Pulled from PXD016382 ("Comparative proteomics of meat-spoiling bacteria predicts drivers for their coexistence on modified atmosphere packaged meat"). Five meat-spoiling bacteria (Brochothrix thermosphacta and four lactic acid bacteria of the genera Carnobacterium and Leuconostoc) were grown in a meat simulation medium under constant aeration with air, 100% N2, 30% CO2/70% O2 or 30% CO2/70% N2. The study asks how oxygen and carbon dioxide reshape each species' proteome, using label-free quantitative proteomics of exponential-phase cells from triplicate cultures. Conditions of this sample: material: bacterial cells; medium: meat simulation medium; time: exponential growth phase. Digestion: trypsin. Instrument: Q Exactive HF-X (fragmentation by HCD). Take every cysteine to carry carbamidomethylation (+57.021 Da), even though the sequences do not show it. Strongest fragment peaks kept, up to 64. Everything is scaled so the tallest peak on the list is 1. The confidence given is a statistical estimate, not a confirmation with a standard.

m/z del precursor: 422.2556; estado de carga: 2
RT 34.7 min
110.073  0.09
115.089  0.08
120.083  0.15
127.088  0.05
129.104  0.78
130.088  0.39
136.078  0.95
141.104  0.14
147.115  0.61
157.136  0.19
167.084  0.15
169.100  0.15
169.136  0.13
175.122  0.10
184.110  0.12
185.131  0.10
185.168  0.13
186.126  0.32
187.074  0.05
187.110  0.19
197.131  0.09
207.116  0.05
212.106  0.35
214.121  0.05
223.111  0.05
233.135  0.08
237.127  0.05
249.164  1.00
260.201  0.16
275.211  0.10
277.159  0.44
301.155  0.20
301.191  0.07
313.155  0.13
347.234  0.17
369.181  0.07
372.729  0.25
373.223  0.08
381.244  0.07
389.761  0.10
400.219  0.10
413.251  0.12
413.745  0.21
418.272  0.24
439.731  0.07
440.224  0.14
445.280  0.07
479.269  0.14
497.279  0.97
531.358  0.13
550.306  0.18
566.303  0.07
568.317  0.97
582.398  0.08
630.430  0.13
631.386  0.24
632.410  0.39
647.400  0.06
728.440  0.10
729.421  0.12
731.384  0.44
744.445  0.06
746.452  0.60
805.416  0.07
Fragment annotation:
129.104 y1-18
130.088 y1-17
147.115 y1
184.110 a2
212.106 b2
260.201 y2
313.155 b3
347.234 y3
413.251 precursor-18^2
413.745 precursor-17^2
418.272 y4
479.269 b5-18
497.279 b5
531.358 y5
566.303 b6-18
632.410 y6
728.440 y7-18
729.421 y7-17
746.452 y7
Hits:
1. PNTIASIK: 0.70
2. PNTLASIK: 0.30